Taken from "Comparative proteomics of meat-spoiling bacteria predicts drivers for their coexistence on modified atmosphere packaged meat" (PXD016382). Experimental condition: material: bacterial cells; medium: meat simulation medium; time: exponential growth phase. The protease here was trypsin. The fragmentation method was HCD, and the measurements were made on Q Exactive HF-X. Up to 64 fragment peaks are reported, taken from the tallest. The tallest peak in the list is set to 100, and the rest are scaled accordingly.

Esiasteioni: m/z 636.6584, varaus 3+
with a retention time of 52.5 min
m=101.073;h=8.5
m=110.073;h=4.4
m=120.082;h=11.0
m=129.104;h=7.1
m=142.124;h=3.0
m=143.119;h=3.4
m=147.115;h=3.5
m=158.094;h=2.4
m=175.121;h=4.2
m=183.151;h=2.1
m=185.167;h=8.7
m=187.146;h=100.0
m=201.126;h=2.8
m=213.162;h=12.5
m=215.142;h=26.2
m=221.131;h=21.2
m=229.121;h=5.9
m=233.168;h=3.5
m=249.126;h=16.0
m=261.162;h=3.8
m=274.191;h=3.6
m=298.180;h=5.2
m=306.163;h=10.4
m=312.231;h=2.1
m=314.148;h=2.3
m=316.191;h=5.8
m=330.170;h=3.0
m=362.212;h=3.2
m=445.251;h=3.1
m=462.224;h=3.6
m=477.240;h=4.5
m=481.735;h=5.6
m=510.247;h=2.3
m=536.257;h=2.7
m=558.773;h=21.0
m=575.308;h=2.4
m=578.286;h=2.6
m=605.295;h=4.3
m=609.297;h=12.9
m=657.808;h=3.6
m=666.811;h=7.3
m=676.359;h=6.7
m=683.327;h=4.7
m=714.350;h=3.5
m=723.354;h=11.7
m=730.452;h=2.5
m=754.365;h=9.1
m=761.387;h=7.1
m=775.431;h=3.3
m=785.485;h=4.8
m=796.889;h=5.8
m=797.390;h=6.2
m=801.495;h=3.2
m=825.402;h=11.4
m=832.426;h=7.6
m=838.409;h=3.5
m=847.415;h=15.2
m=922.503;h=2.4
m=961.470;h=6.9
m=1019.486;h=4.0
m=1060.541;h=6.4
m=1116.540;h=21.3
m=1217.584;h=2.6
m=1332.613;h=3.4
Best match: TITFLDTPGHAAFTEMR (prob. 99%)
PTMs: none
Molecular formula: C85H130N22O26S
Error: +15.0 ppm
Backbone bonds with an ion: 14 of 16
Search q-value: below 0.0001
Measured neutral mass: 1906.953 Da
Residues the ladder does not order: T1-I2, T14-E15
Assigned peaks:
y1	175.121
y2	306.163
y4	536.257
y5	683.327
y6	754.365
y7	825.402
y8²⁺	481.735
y9	1019.486
y9²⁺	510.247
y10	1116.540
y10²⁺	558.773
y11	1217.584
y11²⁺	609.297
y12	1332.613
y12²⁺	666.811
y13²⁺	723.354
y14²⁺	796.889
y15²⁺	847.415
b2	215.142
b3	316.191
y1-NH3	158.094
y12-H2O²⁺	657.808
y13-H2O²⁺	714.350
y15-H2O²⁺	838.409
b3-H2O	298.180
b4-H2O	445.251
a2	187.146
internal LD-CO	201.126
internal TF-CO	221.131
internal LD	229.121
internal FL-CO	233.168
internal TF	249.126
internal FL	261.162
internal LDT	330.170
internal ITF	362.212
internal TFLD	477.240
imm(H)	110.073
imm(F)	120.082
y14²⁺ iso1	797.390